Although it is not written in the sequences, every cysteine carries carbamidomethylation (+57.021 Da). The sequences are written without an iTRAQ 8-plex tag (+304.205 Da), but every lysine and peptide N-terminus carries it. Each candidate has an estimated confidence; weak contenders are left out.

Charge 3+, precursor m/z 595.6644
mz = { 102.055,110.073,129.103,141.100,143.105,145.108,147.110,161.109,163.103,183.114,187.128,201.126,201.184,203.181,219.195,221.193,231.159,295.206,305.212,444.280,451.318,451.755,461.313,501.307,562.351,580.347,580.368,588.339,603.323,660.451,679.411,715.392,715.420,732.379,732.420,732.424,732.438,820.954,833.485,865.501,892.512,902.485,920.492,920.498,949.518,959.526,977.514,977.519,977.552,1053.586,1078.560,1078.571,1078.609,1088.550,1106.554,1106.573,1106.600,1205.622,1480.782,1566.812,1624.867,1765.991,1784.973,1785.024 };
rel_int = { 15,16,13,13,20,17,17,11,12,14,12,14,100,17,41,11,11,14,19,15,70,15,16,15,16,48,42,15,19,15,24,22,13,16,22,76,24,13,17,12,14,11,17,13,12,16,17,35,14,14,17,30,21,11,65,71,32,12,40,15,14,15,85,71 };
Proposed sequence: RGVDTSGEVEK - very strong
Calculated mass: 1783.9890 Da; Matched intensity: 38%; Bond coverage: 8 of 10; Protein match: Tyrosinase copper-binding domain-containing protein (Ahy_B03g063277, A0A444ZWV1); Protein positions: 271-281; Organism: Arachis hypogaea; Observed mass: 1783.971 Da; Order not shown by the fragments: G2-D4
Labelled peaks: 102.06 -> imm(E) | 231.16 -> b1++ | 305.21 -> cleaved tag | 451.32 -> y1 | 451.76 -> b6-H2O++ | 461.31 -> b1 | 501.31 -> b2-NH3 | 562.35 -> y2-H2O | 580.37 -> y2 | 603.32 -> b9++ | 715.39 -> b4-NH3 | 732.42 -> b4 | 833.49 -> b5 | 865.50 -> y5 | 892.51 -> a6 | 902.49 -> b6-H2O | 920.50 -> b6 | 959.53 -> b7-H2O | 977.52 -> b7 | 1053.59 -> y7 | 1078.57 -> a8 | 1088.55 -> b8-H2O | 1106.57 -> b8 | 1205.62 -> b9

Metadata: Sample from Arachis hypogaea. Recorded for this sample: run type: fraction series; material: shell; extract: high-pH reversed-phase peptide fraction; itraq channels: mixed treatment conditions. Enzymatic digestion was performed using trypsin. MS instrument: TripleTOF 5600.